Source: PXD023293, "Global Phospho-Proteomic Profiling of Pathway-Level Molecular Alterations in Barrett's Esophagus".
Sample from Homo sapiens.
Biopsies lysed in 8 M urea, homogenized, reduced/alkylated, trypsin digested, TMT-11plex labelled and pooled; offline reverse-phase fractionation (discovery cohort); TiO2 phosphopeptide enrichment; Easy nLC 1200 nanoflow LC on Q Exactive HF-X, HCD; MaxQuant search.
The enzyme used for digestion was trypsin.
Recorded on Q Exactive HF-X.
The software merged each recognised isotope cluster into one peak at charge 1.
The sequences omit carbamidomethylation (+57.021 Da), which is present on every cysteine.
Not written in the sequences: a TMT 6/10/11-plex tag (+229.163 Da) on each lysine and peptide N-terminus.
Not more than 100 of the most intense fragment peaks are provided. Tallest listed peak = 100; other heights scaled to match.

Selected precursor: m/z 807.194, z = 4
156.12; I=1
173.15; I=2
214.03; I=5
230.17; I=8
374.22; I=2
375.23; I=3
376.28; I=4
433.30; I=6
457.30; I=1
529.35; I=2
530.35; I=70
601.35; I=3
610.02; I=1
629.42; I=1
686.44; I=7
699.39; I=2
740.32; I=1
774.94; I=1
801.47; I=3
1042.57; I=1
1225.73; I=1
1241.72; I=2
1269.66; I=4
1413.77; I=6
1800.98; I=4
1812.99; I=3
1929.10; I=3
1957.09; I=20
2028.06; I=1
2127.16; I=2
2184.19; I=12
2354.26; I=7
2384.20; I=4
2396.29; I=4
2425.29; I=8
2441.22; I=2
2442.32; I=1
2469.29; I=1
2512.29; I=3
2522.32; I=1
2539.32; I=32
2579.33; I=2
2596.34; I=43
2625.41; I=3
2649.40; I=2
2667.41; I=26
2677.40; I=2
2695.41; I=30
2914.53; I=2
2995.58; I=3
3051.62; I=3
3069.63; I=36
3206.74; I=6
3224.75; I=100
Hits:
#1 GGLGSP[Oxidation]GP[Oxidation]KGDKGEP[Oxidation]GGP[Oxidation]GADGVPGK: likely, 70%
Observed mass: 3224.747 Da
Fragment assignments: 230.17 = cleaved tag; 376.28 = y1; 433.30 = y2; 457.30 = b3; 530.35 = y3; 601.35 = b5; 610.02 = b13^3; 629.42 = y4; 686.44 = y5; 801.47 = y6; 1042.57 = y9; 1241.72 = b9; 1269.66 = y12; 1413.77 = b11; 1812.99 = y15; 1929.10 = a14; 1957.09 = b14; 2127.16 = b16; 2184.19 = b17; 2354.26 = b19; 2425.29 = b20; 2522.32 = b21-H2O; 2579.33 = b22-H2O; 2625.41 = y21; 2695.41 = y22-NH3